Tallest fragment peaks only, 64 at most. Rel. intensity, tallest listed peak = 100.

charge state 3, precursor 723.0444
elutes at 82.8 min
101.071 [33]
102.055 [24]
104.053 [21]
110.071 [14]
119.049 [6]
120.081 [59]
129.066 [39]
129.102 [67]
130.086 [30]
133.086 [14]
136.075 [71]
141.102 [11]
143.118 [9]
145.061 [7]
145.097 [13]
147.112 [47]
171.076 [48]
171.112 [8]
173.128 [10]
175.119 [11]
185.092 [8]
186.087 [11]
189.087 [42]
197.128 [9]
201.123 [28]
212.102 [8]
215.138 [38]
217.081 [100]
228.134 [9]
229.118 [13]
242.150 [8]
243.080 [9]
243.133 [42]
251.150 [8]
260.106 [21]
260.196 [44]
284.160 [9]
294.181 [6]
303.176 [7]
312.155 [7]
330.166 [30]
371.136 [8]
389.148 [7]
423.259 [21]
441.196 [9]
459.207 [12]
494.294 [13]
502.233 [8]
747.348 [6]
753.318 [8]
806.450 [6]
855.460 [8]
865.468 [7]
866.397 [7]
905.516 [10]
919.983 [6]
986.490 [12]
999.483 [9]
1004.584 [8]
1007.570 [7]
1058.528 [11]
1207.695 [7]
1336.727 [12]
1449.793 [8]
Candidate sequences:
  TDLEMQIESLK[Methyl]EELAYLK (confidence 80%)
  anything else (confidence 20%)
Measured neutral mass: 2166.111 Da
Labelled peaks:
217.081	b2
136.075	Imm-Y
129.102	y1-H2O
147.112	y1
260.196	y2
243.133	int. LE
189.087	a2
215.138	int. LE-CO
101.071	Imm-Q
130.086	y1-NH3
330.166	b3
201.123	int. SL
102.055	Imm-E
260.106	int. MQ
104.053	Imm-M
423.259	y3
229.118	int. DL
494.294	y4
459.207	b4
1336.727	y11
173.128	int. SL-CO
441.196	b4-H2O
502.233	int. LEMQ
242.150	int. QI
371.136	int. EMQ-H2O
1449.793	y12
312.155	b3-H2O
1207.695	y10
1007.570	y8
865.468	y7
389.148	int. EMQ

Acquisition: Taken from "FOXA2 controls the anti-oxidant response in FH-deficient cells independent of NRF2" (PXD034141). The sample material stems from Mus musculus. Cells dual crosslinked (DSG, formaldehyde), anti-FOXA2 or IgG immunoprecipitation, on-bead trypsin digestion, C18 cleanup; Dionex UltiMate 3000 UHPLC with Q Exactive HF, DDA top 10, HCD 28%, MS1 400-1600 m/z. Sample conditions: strain: Fh1fl/fl cell line; material: cells; genotype: wild type (Fh1 floxed); time: 48 hours culture; extract: RIME immunoprecipitation, on-bead tryptic digest. The peptides come from proteins digested with trypsin. The measurements used Q Exactive HF as the mass spectrometer and HCD for fragmentation.